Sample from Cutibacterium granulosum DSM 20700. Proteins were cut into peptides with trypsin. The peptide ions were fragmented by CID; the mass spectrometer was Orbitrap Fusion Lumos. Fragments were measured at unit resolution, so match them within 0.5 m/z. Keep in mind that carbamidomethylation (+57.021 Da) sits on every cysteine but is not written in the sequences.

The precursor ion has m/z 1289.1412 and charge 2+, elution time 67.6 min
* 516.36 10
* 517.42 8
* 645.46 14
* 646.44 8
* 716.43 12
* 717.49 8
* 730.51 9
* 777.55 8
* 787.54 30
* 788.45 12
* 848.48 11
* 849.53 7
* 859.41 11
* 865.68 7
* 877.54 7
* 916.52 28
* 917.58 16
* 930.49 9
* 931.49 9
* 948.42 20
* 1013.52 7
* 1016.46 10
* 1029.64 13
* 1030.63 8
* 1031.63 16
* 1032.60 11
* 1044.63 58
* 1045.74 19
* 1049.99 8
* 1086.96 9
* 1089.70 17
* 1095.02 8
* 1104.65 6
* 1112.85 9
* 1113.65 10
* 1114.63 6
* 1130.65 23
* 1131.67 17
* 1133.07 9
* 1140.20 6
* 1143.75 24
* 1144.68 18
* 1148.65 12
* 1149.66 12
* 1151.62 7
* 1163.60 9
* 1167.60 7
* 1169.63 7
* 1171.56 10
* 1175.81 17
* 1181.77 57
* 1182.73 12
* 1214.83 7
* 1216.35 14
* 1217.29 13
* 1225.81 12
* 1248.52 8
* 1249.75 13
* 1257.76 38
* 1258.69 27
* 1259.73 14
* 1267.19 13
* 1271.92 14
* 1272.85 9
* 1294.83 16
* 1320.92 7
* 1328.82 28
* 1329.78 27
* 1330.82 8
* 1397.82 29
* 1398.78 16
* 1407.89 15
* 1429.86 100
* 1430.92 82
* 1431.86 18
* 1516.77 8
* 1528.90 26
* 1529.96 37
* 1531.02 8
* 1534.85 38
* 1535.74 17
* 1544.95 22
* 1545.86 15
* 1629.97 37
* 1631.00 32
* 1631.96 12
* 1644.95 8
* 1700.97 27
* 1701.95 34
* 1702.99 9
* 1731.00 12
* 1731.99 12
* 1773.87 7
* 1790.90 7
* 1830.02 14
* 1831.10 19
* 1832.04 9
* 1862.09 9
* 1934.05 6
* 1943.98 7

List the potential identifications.
FTGSAGNLEATVTANNLEAAEEIVR [confident]

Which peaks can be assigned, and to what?
516.36: y4+
645.46: y5+
716.43: y6+
787.54: y7+
916.52: y8+
1029.64: y9+
1143.75: y10+
1257.76: y11+
1328.82: y12+
1429.86: y13+
1528.90: y14+
1629.97: y15+
1700.97: y16+
1830.02: y17+
877.54: b9+
948.42: b10+
1148.65: b12+
1249.75: b13+
1320.92: b14+
1790.90: b18+
1862.09: b19+
730.51: b8-H2O+
859.41: b9-H2O+
930.49: b10-H2O+
1031.63: b11-H2O+
1130.65: b12-H2O+
1644.95: b17-NH3+
1773.87: b18-NH3+
646.44: y5+ 13C
788.45: y7+ 13C
917.58: y8+ 13C
1030.63: y9+ 13C
1144.68: y10+ 13C
1258.69: y11+ 13C
1329.78: y12+ 13C
1430.92: y13+ 13C
1631.00: y15+ 13C
1701.95: y16+ 13C
1831.10: y17+ 13C

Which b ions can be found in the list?
b9, b10, b12, b13, b14, b18 and b19.

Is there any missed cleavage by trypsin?
Zero missed sites.